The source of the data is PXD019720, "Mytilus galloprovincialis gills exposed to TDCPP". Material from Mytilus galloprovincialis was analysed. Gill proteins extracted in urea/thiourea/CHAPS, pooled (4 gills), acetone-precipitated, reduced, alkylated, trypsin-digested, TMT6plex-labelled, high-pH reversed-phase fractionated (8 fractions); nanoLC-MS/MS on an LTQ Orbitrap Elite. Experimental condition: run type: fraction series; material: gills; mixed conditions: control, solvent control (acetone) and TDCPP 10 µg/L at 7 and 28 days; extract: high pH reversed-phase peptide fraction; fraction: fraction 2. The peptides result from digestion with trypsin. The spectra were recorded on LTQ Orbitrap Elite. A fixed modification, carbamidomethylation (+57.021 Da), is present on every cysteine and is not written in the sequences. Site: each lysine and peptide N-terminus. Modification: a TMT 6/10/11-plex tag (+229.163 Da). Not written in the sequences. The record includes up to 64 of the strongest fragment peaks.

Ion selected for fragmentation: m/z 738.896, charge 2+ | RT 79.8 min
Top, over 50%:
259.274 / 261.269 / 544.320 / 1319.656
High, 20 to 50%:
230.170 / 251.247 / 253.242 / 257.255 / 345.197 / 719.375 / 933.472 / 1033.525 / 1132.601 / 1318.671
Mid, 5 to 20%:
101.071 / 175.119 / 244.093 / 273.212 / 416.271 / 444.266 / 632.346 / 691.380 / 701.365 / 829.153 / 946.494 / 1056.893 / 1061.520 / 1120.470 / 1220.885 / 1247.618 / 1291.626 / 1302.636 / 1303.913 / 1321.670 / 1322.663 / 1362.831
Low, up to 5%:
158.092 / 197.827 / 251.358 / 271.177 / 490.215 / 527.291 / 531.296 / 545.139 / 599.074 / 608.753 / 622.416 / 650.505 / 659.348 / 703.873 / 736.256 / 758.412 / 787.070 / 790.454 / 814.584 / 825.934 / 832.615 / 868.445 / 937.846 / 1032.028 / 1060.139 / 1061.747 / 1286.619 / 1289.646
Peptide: DVSTSVDQQIR (0.99)
Calculated monoisotopic mass: 1475.7783 Da; Matched intensity: 40%; Precursor neutral mass: 1475.777 Da; Residues the ladder does not order: Q9-I10
Ion assignments:
y1	175.12
y4	544.32
y5	659.35
y6	758.41
y8	946.49
y9	1033.53
y10	1132.60
b1	345.20
b2	444.27
b3	531.30
b4	632.35
b5	719.38
b7	933.47
b8	1061.52
y1-NH3	158.09
y2-NH3	271.18
y4-NH3	527.29
b5-H2O	701.37
a2	416.27
a5	691.38
immonium Q	101.07
whole tag	230.17